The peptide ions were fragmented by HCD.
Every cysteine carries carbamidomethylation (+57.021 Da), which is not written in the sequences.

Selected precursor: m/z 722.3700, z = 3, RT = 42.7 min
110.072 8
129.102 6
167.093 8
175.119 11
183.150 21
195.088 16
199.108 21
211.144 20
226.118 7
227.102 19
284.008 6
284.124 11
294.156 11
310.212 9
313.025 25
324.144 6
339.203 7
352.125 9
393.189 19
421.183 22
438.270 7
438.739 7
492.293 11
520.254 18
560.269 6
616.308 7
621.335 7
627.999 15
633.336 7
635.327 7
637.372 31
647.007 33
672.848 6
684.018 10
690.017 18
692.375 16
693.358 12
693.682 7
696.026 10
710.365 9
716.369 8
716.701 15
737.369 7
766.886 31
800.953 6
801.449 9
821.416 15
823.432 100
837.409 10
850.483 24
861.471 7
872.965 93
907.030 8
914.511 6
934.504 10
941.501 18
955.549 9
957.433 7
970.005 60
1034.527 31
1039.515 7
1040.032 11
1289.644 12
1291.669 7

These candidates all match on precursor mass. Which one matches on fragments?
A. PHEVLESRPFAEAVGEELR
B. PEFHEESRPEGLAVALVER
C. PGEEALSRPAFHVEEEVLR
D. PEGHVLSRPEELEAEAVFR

The peptide is PEGHVLSRPEELEAEAVFR (D). Ion matches (b and y): 2 for A, 4 for B, 4 for C and 23 for D.

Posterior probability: 0.99
Fragment annotation: y14^2 (823.43), y15^2 (872.97), y17^2 (970.01), y17^3 (647.01), y13^2 (766.89), y18^2 (1034.53), b4 (421.18), a2 (199.11), b2 (227.10), a4 (393.19), b5 (520.25), y18^3 (690.02), y16^2 (941.50), internal GH (195.09), y6 (692.38), y7 (821.42), y16^3 (628.00), parent-NH3^3 (716.70), y11 (1289.64), y1 (175.12), internal GHV (294.16), y4 (492.29), b3 (284.12), b15^2 (837.41), y8 (934.50), internal GH-CO (167.09), immonium H (110.07), parent-H2O^3 (716.37), b8^2 (438.74), b13^2 (737.37), b6 (633.34), y5 (621.34), b11^2 (616.31), b12^2 (672.85)